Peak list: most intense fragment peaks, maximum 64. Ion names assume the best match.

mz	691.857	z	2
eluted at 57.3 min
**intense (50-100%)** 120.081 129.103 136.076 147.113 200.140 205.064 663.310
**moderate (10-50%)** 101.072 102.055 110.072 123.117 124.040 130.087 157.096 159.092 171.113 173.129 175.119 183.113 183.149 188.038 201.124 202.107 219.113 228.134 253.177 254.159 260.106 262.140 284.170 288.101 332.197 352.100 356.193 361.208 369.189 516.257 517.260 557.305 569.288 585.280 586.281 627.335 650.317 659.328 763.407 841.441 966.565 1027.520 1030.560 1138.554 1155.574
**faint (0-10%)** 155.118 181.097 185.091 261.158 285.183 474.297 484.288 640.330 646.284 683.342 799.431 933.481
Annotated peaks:
147.113 → y1 +K
284.170 → y2 +H
484.288 → y4 +SL
841.441 → y7 +DLE
1027.520 → y8 +W
1155.574 → y9 +Q
228.134 → b2 +NI
356.193 → b3 +Q
129.103 → y1-H2O
130.087 → y1-NH3
1138.554 → y9-NH3
569.288 → y9-H2O^2
200.140 → a2
683.342 → parent-NH3^2
101.072 → imm(Q)
102.055 → imm(E)
110.072 → imm(H)
159.092 → imm(W)
Likeliest peptide: NIQWDLESLHK
Assignment confidence: firm, 99%
PTMs: none | Elemental formula: C62H95N17O19 | Neutral mass: 1381.699 Da

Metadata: This one is from Ectocarpus siliculosus. The sample: strain: Ec32; material: histones from isolated nuclei; extract: acid-extracted histones, SDS-PAGE gel band, protease digest. Enzymatic digestion was performed using trypsin. Fragment spectra were generated by HCD and measured on Q Exactive HF-X.